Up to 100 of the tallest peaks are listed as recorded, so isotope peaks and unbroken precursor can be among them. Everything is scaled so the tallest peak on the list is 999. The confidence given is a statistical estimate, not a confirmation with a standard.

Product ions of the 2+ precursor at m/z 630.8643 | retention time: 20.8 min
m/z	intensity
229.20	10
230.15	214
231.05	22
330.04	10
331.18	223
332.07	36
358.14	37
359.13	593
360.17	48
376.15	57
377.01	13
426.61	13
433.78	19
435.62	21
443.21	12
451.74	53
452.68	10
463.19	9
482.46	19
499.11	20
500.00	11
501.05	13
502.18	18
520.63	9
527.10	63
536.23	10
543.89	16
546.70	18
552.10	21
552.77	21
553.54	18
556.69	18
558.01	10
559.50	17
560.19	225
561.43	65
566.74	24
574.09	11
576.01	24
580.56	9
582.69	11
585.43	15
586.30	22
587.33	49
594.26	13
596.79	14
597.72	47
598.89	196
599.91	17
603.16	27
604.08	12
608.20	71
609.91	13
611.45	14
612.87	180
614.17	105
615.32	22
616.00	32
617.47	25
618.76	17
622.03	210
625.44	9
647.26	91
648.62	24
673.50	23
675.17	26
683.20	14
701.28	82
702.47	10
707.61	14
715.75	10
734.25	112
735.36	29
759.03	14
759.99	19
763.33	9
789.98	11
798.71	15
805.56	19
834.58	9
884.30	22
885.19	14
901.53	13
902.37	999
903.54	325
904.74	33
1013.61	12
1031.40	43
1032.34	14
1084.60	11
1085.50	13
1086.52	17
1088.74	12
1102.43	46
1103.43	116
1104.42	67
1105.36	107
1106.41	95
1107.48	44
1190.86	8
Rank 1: [TMT6plex]-EPASSPSK[TMT6plex]
Chance of being right: 99%
Other possibilities: none close
PTMs: a TMT 6/10/11-plex tag on the N-terminus and a TMT 6/10/11-plex tag on K8; Formula: C49[13C]8H95N11[15N]2O18; Calculated mass: 1259.7127 Da; Share of listed intensity explained: 59%; Bonds covered: 5 of 7; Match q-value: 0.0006; Residues whose order the peaks leave open: P2-A3, P6-S7
Assignments: y1 at 376.15, y3 at 560.19, y4 at 647.26, y5 at 734.25, y7 at 902.37, y7++ at 451.74, b1 at 359.13, b3 at 527.10, b4 at 614.17, b5 at 701.28, y1-H2O at 358.14, y7-H2O at 884.30, a1 at 331.18, a3 at 499.11, a4 at 586.30, precursor-H2O++ at 622.03, b1 isotope at 360.17, y1 isotope at 377.01, b4 isotope at 615.32, b5 isotope at 702.47, y5 isotope at 735.36, y7-H2O isotope at 885.19, y7 isotope at 903.54

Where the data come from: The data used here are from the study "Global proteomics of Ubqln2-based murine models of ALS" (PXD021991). Species listed for the study: Homo sapiens and Mus musculus. Proteolysis: trypsin. The fragmentation method was CID. Fragment tolerance: 0.5 m/z.